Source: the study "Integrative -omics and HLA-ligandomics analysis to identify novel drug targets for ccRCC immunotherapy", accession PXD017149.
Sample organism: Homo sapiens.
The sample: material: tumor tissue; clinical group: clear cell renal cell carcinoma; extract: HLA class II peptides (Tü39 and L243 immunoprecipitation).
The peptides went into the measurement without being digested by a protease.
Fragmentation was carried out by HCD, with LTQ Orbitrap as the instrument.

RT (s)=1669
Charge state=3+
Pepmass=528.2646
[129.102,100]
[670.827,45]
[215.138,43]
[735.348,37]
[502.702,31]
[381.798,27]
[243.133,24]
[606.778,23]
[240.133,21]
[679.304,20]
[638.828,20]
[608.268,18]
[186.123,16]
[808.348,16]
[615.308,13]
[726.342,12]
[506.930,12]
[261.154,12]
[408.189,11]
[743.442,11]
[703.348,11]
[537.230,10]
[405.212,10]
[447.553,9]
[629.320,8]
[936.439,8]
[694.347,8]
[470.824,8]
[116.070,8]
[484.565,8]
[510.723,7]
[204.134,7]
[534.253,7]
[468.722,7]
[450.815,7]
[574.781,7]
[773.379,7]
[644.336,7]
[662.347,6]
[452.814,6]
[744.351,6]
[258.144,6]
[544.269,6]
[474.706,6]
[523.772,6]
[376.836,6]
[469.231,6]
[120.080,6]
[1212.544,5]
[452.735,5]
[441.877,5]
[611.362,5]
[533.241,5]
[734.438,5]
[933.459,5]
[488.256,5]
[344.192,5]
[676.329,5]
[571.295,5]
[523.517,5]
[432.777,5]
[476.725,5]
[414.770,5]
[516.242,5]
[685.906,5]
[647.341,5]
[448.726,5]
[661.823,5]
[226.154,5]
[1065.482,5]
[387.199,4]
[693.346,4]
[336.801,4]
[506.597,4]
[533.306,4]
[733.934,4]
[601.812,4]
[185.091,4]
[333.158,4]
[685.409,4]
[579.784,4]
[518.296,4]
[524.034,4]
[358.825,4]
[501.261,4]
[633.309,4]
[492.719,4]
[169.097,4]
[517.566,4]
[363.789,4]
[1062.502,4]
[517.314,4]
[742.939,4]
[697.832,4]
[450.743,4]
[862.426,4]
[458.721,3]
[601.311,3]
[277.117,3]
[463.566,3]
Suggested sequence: IEKFEKEAAEM[Oxidation]GKG
Chance of being right: 0.99
Modified residues: oxidation on M11 | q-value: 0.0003 | Neutral mass: 1581.772 Da | Residues whose order the peaks leave open: K13-G14
Interpreted peaks:
mz,ion
120.08,imm F
186.12,y2-H2O
204.13,y2
215.14,a2
243.13,b2
261.15,y3
333.16,int M[Oxidation]GK
344.19,y4-CH4SO
387.20,int EKF-H2O
405.21,int EKF
408.19,y4
447.55,y12+++
452.74,b7++
468.72,y9++
488.26,b8++
501.26,b4-NH3
506.93,prec-CH4SO+++
518.30,b4
523.77,b9++
533.24,y10++
533.31,int KFEK
534.25,int EKFE
537.23,y5
544.27,y6-CH4SO
574.78,y11-CH4SO++
579.78,b10-NH3++
606.78,y11++
608.27,y6
615.31,y7-CH4SO
629.32,b5-H2O
638.83,y12-CH4SO++
647.34,b5
661.82,b11++
670.83,y12++
679.30,y7
703.35,y13-CH4SO++
726.34,y13-H2O++
735.35,y13++
744.35,y8-CH4SO
808.35,y8
936.44,y9
1065.48,y10
1212.54,y11